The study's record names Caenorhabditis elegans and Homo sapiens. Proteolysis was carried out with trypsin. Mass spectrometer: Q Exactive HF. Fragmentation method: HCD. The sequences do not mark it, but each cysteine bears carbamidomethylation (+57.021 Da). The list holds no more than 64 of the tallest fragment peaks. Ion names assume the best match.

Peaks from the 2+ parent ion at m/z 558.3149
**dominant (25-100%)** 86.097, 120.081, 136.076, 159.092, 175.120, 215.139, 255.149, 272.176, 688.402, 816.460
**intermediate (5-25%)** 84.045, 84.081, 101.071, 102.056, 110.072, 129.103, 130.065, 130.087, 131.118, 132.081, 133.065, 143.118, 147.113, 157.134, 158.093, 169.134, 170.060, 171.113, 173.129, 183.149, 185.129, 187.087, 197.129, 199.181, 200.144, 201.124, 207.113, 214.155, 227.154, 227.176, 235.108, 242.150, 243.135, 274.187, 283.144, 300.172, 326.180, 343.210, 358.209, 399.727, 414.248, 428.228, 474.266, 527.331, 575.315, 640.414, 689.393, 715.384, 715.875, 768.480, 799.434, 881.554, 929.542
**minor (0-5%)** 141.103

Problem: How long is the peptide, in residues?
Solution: 9 residues in total.

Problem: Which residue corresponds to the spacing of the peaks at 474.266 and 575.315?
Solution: Observed 101.049, residue mass 101.048, matched to threonine (T).

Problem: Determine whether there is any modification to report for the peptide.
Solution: No modification to report.

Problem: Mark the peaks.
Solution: 175.120 [y(1) +R]; 274.187 [y(2) +V]; 474.266 [y(4) +AE]; 575.315 [y(5) +T]; 688.402 [y(6) +L]; 816.460 [y(7) +Q]; 929.542 [y(8) +L]; 300.172 [b(2) +WL]; 428.228 [b(3) +Q]; 158.093 [y(1)-NH3]; 799.434 [y(7)-NH3]; 399.727 [y(7)-H2O++]; 272.176 [a(2)]; 84.045 [immonium E-H2O]; 86.097 [immonium L/I]; 101.071 [immonium Q]; 102.056 [immonium E]; 159.092 [immonium W]

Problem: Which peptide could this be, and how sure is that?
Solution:
* WLQLTAEVR (0.99)

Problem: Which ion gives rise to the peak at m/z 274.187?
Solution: For m/z 274.187, the assignment is y(2): the last 2 residues (VR), charge 1+.

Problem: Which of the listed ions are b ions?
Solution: b2 and b3.